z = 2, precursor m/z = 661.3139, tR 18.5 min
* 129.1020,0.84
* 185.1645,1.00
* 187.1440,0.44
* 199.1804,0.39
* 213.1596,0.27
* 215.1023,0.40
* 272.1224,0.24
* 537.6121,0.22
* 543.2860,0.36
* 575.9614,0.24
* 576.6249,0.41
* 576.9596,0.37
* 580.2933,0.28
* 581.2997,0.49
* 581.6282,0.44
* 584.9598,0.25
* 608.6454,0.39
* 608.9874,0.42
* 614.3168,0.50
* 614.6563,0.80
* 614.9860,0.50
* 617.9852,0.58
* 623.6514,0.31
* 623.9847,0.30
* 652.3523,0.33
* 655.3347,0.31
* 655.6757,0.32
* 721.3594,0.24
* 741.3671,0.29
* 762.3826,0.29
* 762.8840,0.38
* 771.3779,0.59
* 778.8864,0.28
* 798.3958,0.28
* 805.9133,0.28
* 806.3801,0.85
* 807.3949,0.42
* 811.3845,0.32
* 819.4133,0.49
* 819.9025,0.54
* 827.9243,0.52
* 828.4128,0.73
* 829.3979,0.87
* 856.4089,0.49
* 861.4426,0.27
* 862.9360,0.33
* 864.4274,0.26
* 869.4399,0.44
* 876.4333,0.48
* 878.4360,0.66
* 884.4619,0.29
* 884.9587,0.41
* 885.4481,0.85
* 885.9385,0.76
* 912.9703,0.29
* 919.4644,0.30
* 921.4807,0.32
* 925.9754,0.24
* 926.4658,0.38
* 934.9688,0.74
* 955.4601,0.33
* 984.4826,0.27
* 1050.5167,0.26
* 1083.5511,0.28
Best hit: AAEMIC[+71.0371]DAVATR
Conf.: less likely
Ions assigned:
* 129.1020,0.84 = ?
* 185.1645,1.00 = ?
* 187.1440,0.44 = ?
* 199.1804,0.39 = ?
* 213.1596,0.27 = ?
* 215.1023,0.40 = ?
* 272.1224,0.24 = b3
* 537.6121,0.22 = ?
* 543.2860,0.36 = ?
* 575.9614,0.24 = ?
* 576.6249,0.41 = ?
* 576.9596,0.37 = ?
* 580.2933,0.28 = ?
* 581.2997,0.49 = ?
* 581.6282,0.44 = ?
* 584.9598,0.25 = ?
* 608.6454,0.39 = ?
* 608.9874,0.42 = ?
* 614.3168,0.50 = y6-H2O
* 614.6563,0.80 = ?
* 614.9860,0.50 = ?
* 617.9852,0.58 = ?
* 623.6514,0.31 = ?
* 623.9847,0.30 = ?
* 652.3523,0.33 = ?
* 655.3347,0.31 = ?
* 655.6757,0.32 = ?
* 721.3594,0.24 = ?
* 741.3671,0.29 = ?
* 762.3826,0.29 = ?
* 762.8840,0.38 = ?
* 771.3779,0.59 = ?
* 778.8864,0.28 = ?
* 798.3958,0.28 = ?
* 805.9133,0.28 = ?
* 806.3801,0.85 = y7
* 807.3949,0.42 = ?
* 811.3845,0.32 = ?
* 819.4133,0.49 = ?
* 819.9025,0.54 = ?
* 827.9243,0.52 = ?
* 828.4128,0.73 = ?
* 829.3979,0.87 = ?
* 856.4089,0.49 = ?
* 861.4426,0.27 = ?
* 862.9360,0.33 = ?
* 864.4274,0.26 = ?
* 869.4399,0.44 = ?
* 876.4333,0.48 = ?
* 878.4360,0.66 = ?
* 884.4619,0.29 = ?
* 884.9587,0.41 = ?
* 885.4481,0.85 = ?
* 885.9385,0.76 = ?
* 912.9703,0.29 = ?
* 919.4644,0.30 = y8
* 921.4807,0.32 = ?
* 925.9754,0.24 = ?
* 926.4658,0.38 = ?
* 934.9688,0.74 = ?
* 955.4601,0.33 = ?
* 984.4826,0.27 = ?
* 1050.5167,0.26 = y9
* 1083.5511,0.28 = ?

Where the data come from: Sample from Eubacterium maltosivorans. Conditions of this sample: material: cells; medium: basal medium with 2.5 g/L peptone and 2.5 g/L yeast extract; time: late exponential phase. The enzyme used for digestion was trypsin. Instrument: Orbitrap Exploris 480 (fragmentation by HCD).